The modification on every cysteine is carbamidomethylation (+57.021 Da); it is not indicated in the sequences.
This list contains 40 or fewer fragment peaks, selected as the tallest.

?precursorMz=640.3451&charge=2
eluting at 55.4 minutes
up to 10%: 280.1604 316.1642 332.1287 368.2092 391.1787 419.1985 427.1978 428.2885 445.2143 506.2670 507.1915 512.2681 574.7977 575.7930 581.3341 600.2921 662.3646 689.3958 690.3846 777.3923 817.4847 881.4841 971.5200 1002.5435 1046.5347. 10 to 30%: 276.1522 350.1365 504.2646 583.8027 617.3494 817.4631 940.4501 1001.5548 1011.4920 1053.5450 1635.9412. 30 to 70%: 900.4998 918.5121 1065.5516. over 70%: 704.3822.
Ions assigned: 276.1522: y2 +EK, 391.1787: y3 +D, 504.2646: y4 +L, 617.3494: y5 +L, 704.3822: y6 +S, 817.4631: y7 +I, 918.5121: y8 +T, 1065.5516: y9 +M(ox), 583.8027: y10 2+ +T, 900.4998: y8-H2O, 1001.5548: y9-CH4SO, 574.7977: y10-H2O 2+, 445.2143: b4-H2O, 332.1287: int TM(ox)T-H2O, 350.1365: int TM(ox)T
Candidates:
1) LTM(ox)TISLLDEK	secure, 99%
Modified residues: oxidation on M3
Formula: C55H98N12O20S
Theoretical neutral mass: 1278.6741 Da
Mass error: +1.2 ppm
Bonds covered: 9 of 10
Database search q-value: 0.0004

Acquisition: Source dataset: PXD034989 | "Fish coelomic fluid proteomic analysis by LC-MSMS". The proteins were cleaved with trypsin. Source instrument: timsTOF Pro.